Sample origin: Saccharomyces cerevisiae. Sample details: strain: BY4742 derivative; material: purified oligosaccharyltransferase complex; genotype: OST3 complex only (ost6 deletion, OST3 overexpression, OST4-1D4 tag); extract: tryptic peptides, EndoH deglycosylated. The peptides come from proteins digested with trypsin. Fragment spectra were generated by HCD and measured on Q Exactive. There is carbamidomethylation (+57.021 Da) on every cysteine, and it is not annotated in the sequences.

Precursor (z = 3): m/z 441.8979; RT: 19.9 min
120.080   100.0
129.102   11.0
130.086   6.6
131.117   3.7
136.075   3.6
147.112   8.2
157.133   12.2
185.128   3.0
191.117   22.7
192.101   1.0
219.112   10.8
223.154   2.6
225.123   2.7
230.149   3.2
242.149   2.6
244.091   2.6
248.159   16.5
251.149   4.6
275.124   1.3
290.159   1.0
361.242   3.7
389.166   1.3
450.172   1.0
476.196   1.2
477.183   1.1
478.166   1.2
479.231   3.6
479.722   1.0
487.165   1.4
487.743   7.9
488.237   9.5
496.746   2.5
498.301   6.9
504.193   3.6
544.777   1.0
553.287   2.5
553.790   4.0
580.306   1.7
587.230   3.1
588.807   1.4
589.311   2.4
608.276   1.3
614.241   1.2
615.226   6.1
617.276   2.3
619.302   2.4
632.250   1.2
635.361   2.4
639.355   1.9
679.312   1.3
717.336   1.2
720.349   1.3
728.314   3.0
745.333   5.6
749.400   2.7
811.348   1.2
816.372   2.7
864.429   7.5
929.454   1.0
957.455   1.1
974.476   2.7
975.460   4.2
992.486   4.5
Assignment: FAIQDNHHITK
Certainty: confident
Modifications: none | Molecular formula: C59H90N18O17 | Monoisotopic mass: 1322.6731 Da | Species: Saccharomyces cerevisiae | Order not shown by the fragments: none
Peak annotations:
120.080   100.0 (imm F)
129.102   11.0 (y1-H2O)
130.086   6.6 (y1-NH3)
131.117   3.7 (?)
136.075   3.6 (?)
147.112   8.2 (y1)
157.133   12.2 (internal AI-CO)
185.128   3.0 (internal AI)
191.117   22.7 (a2)
192.101   1.0 (?)
219.112   10.8 (b2)
223.154   2.6 (internal HI-CO)
225.123   2.7 (?)
230.149   3.2 (y2-H2O)
242.149   2.6 (internal IQ)
244.091   2.6 (internal QD)
248.159   16.5 (y2)
251.149   4.6 (internal HI)
275.124   1.3 (internal HH)
290.159   1.0 (?)
361.242   3.7 (y3)
389.166   1.3 (internal NHH)
450.172   1.0 (?)
476.196   1.2 (?)
477.183   1.1 (?)
478.166   1.2 (?)
479.231   3.6 (?)
479.722   1.0 (?)
487.165   1.4 (?)
487.743   7.9 (y8-H2O²⁺)
488.237   9.5 (y8-NH3²⁺)
496.746   2.5 (y8²⁺)
498.301   6.9 (y4)
504.193   3.6 (internal DNHH)
544.777   1.0 (y9-NH3²⁺)
553.287   2.5 (y9²⁺)
553.790   4.0 (?)
580.306   1.7 (?)
587.230   3.1 (?)
588.807   1.4 (y10²⁺)
589.311   2.4 (?)
608.276   1.3 (?)
614.241   1.2 (?)
615.226   6.1 (?)
617.276   2.3 (?)
619.302   2.4 (?)
632.250   1.2 (?)
635.361   2.4 (y5)
639.355   1.9 (?)
679.312   1.3 (?)
717.336   1.2 (?)
720.349   1.3 (?)
728.314   3.0 (?)
745.333   5.6 (?)
749.400   2.7 (y6)
811.348   1.2 (?)
816.372   2.7 (?)
864.429   7.5 (y7)
929.454   1.0 (?)
957.455   1.1 (?)
974.476   2.7 (y8-H2O)
975.460   4.2 (y8-NH3)
992.486   4.5 (y8)